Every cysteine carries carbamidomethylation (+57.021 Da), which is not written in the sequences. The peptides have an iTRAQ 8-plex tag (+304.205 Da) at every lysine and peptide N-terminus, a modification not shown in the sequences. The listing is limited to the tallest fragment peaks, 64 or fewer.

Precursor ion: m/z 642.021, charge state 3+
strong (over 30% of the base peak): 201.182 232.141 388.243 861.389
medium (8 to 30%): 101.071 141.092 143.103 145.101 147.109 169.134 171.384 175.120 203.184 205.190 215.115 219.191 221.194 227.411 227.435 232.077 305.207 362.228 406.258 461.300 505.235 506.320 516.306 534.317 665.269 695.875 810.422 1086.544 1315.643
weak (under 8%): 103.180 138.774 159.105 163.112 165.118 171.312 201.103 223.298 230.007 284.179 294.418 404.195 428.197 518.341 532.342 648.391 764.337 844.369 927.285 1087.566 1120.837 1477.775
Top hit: TQPKPVCASDGR
Probability correct: 0.99
PTMs: only the fixed ones | Calculated monoisotopic mass: 1923.0458 Da | Intensity explained: 47% | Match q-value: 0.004 | Protein: SPARC related modular calcium binding 1 (SMOC1, A0A452E8Q4) | Protein positions: 50-61 | Species: Capra hircus | Measured neutral mass: 1923.041 Da | Residues the ladder does not order: P3-K4, A8-D10
Labelled peaks:
imm(Q): 101.07
y1: 175.12
y2-NH3: 215.12
CA internal: 232.08
y2: 232.14
b1: 406.26
PVCA internal: 428.20
y5: 505.24
a2: 506.32
b2-H2O: 516.31
b4 2+: 532.34
b2: 534.32
y6: 665.27
y10 2+: 695.88
y7: 764.34
y8-NH3: 844.37
y8: 861.39

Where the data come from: Sample species: Capra hircus. Conditions of this sample: strain: Anhui white goat; material: ovary; itraq mix: prepubertal and pubertal ovaries. Protease: trypsin. Which instrument? Q Exactive HF.